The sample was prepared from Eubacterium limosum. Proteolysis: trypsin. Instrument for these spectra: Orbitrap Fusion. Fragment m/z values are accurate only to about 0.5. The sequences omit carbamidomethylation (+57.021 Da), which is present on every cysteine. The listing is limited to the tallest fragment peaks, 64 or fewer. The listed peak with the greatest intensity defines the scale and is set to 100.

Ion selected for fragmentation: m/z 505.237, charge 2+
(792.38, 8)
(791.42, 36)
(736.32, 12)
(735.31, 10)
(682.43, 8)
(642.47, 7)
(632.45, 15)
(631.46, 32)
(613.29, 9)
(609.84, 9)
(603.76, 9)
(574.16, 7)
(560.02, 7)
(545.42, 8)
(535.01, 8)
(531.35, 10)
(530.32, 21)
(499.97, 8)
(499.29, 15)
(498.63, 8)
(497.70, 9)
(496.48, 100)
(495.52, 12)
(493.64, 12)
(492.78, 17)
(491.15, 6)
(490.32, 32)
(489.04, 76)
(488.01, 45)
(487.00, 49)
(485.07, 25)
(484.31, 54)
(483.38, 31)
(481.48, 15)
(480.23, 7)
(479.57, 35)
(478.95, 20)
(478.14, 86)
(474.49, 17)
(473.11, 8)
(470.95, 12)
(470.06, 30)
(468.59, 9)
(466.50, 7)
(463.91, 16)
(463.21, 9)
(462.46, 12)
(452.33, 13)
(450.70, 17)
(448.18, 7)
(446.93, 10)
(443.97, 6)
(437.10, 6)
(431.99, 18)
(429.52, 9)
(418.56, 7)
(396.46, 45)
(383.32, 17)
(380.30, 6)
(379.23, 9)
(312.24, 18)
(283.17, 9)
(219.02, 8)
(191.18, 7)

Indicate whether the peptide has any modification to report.
No.

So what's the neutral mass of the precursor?
(m/z − 1.00728) × 2 = 1008.459 Da.

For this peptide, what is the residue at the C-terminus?
Arginine, written R.

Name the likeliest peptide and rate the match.
FACTFAHR
Match confidence: 0.99

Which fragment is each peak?
m/z 312.24: y2
m/z 383.32: y3
m/z 530.32: y4
m/z 631.46: y5
m/z 791.42: y6
m/z 396.46: y6++
m/z 431.99: y7++
m/z 379.23: b3
m/z 480.23: b4
m/z 191.18: a2
m/z 496.48: prec-H2O++
m/z 531.35: y4 M+1
m/z 632.45: y5 M+1
m/z 792.38: y6 M+1

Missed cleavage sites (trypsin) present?
No site was missed.

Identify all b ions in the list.
b3 and b4.